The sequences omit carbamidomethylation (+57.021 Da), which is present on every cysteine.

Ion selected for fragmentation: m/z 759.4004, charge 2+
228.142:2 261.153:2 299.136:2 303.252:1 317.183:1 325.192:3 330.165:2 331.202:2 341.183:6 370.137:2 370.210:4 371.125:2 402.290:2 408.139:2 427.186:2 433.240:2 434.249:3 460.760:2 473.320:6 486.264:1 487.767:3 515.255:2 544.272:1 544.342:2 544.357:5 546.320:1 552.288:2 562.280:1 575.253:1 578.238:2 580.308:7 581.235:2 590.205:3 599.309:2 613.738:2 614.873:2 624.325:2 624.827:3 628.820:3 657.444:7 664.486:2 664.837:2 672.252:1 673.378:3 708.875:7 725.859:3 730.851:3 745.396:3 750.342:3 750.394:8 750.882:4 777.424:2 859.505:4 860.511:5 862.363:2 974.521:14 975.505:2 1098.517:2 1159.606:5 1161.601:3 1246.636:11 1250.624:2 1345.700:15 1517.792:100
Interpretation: TAVSGQDSDLAAVKR
Posterior probability: 99%
Alternatives: none
Modified residues: none; Theoretical neutral mass: 1516.7845 Da; Protein: D-xylose-binding periplasmic protein (xylF, Q576H4); Stretches of unproven order: G5-Q6, S8-D9, A12-R15
Explained peaks:
341.183,b4-H2O+
473.320,y4+
487.767,y9++
544.272,b6+
544.357,y5+
580.308,y11++
657.444,y6+
664.837,y13-NH3++
708.875,y14++
750.394,p-H2O++
750.882,p-NH3++
859.505,y8+
974.521,y9+
1098.517,b12-H2O+
1159.606,y11+
1246.636,y12+
1345.700,y13+
1517.792,p+

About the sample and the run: The biological material was derived from Brucella abortus. Recorded for this sample: material: cell lysate; extract: Strep-tag affinity pull-down of MpcA (MagStrep XT beads). Digest: trypsin. The measurements were made on timsTOF Pro.